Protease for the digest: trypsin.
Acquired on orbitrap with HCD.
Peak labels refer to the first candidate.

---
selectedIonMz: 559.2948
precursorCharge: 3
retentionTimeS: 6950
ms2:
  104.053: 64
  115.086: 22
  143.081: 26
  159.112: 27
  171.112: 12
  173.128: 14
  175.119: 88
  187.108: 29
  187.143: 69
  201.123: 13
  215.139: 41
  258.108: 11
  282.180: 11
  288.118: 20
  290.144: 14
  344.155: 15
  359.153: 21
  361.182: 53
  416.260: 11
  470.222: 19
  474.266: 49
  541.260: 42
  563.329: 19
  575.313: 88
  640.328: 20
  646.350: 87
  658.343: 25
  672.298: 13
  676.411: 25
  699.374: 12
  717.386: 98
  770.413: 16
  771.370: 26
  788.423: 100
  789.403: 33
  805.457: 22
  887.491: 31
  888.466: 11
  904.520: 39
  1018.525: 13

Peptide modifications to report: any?
None.

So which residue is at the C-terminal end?
Arginine (R)

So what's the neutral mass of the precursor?
1674.863 Da, the result of (m/z minus 1.00728) times 3.

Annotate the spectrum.
m/z 175.119: y1 +R
m/z 290.144: y2 +D
m/z 361.182: y3 +A
m/z 474.266: y4 +L
m/z 575.313: y5 +T
m/z 646.350: y6 +A
m/z 717.386: y7 +A
m/z 788.423: y8 +A
m/z 887.491: y9 +V
m/z 1018.525: y10 +M
m/z 187.108: b2 +VS
m/z 658.343: b7
m/z 344.155: y3-NH3
m/z 699.374: y7-H2O
m/z 770.413: y8-H2O
m/z 282.180: b3-H2O
m/z 640.328: b7-H2O
m/z 771.370: b8-H2O
m/z 159.112: a2
m/z 115.086: internal-AA-CO
m/z 143.081: internal-AA
m/z 171.112: internal-VA
m/z 173.128: internal-SI-CO
m/z 187.143: internal-IT-CO
m/z 201.123: internal-SI
m/z 215.139: internal-IT
m/z 258.108: internal-DAA
m/z 288.118: internal-TDA
m/z 359.153: internal-TDAA
m/z 104.053: imm(M)

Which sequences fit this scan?
- VSITDAAMVAAATLADR, 99%

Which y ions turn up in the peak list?
y1, y2, y3, y4, y5, y6, y7, y8, y9 and y10.

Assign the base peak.
That peak, m/z 788.423, is y8: the last 8 residues (AAATLADR), charge 1+.

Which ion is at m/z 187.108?
m/z 187.108 is labelled b2, which refers to the first 2 residues (VS), charge 1+.